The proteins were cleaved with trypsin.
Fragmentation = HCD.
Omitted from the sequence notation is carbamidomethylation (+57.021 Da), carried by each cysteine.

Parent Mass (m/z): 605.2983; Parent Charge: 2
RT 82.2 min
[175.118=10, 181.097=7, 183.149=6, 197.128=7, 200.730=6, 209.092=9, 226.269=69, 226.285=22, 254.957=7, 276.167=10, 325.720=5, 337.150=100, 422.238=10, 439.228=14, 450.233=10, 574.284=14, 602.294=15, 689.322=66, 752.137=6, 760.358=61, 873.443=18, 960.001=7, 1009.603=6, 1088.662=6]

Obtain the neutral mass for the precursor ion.
With 1.00728 as the proton mass, (m/z − 1.00728) × 2 = 1208.582 Da.

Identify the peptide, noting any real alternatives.
[Gln->pyro-Glu]-QPQLASYYTR
Reliability: very strong

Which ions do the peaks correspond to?
y_1 (175.118) | a_2 (181.097) | b_2 (209.092) | y_2 (276.167) | b_3 (337.150) | a_4 (422.238) | y_3 (439.228) | b_4 (450.233) | y_4 (602.294) | y_5 (689.322) | y_6 (760.358) | y_7 (873.443)

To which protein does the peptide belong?
Eukaryotic translation initiation factor 3 subunit A (CHLRE_13g564250v5, A0A2K3CZ51, Chlamydomonas reinhardtii), residues 273 to 282.

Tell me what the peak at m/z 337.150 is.
The annotation at m/z 337.150 is b_3, which stands for the first 3 residues (QPQ), charge 1+.

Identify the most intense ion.
Ion b_3 is the peak at m/z 337.150: the first 3 residues (QPQ), charge 1+.